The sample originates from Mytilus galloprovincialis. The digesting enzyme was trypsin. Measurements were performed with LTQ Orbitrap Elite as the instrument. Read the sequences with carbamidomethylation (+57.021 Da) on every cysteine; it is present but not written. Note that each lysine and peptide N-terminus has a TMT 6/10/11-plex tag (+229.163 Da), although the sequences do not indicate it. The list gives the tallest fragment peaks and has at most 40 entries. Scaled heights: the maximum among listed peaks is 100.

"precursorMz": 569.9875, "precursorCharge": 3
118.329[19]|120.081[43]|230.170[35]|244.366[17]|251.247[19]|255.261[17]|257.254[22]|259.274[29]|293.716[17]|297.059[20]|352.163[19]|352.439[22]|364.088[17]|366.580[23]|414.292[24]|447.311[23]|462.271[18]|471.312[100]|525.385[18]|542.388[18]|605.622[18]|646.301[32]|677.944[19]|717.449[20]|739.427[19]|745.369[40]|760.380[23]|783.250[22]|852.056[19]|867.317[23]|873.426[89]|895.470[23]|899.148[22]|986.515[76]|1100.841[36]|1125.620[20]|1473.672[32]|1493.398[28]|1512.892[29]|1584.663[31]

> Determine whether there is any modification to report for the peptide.
Modifications to report: none.

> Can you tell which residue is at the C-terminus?
Lysine, written K.

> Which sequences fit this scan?
WDDVAGLFQAK
Assignment confidence: secure, 98%

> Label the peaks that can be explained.
mz,ion
120.081,imm(F)
230.170,intact tag
447.311,y2
646.301,b3
745.369,b4
873.426,b6
986.515,b7

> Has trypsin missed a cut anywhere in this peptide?
None.

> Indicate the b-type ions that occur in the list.
b3, b4, b6 and b7.

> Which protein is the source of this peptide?
vesicle-fusing ATPase (MGAL_10B041428, A0A8B6GF72), residues 149 to 159.

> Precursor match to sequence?
m/z (calc) = 569.9872; error = +0.5 ppm.